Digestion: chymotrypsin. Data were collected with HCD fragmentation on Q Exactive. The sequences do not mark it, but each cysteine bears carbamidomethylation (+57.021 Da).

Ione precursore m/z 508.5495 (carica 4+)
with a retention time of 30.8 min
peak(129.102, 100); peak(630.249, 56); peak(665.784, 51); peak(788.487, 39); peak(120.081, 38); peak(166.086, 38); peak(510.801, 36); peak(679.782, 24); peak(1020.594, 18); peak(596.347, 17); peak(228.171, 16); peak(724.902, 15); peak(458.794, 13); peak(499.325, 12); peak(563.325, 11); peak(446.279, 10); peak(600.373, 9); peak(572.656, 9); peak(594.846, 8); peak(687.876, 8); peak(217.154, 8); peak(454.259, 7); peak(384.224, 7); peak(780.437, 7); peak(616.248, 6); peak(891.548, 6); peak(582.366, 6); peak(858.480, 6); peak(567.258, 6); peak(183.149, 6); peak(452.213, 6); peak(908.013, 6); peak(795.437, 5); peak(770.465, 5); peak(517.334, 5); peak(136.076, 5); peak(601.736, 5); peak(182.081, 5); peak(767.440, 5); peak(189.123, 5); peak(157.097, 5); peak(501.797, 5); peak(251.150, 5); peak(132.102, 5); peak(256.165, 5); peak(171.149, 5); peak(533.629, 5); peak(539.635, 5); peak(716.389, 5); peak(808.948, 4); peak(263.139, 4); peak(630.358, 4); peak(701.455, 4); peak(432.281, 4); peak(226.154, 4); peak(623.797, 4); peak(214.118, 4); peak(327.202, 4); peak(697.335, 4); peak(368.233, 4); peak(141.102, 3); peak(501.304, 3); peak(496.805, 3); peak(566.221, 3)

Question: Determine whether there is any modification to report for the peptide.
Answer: No, nothing to report.

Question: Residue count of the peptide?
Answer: It contains 20 residues.

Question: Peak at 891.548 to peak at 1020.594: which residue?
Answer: The spacing of 129.046 matches glutamate (E), whose residue mass is 129.043.

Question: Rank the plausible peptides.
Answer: IHRKTVGVEPAADGKGVVVV
Reliability: 99%
Other candidates: -

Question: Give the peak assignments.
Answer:
mz,ion
217.15,y2
251.15,b2
368.23,b6++
891.55,b8
446.28,b8++
1020.59,b9
510.80,b9++
594.85,b11++
630.36,b12++
687.88,b13++
716.39,b14++
780.44,b15++
808.95,b16++
539.64,b16+++
858.48,b17++
572.66,b17+++
908.01,b18++
517.33,b4-H2O
501.80,b9-H2O++
256.17,int VGV

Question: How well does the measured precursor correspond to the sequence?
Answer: From the calculated m/z, 508.5482, an error of +2.6 ppm follows.

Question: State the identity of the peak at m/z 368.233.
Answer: The ion b6++ gives the peak at m/z 368.233; it corresponds to the first 6 residues (IHRKTV), charge 2+.

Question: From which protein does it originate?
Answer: Large ribosomal subunit protein eL28 (RPL28, P46779), residues 44 to 63.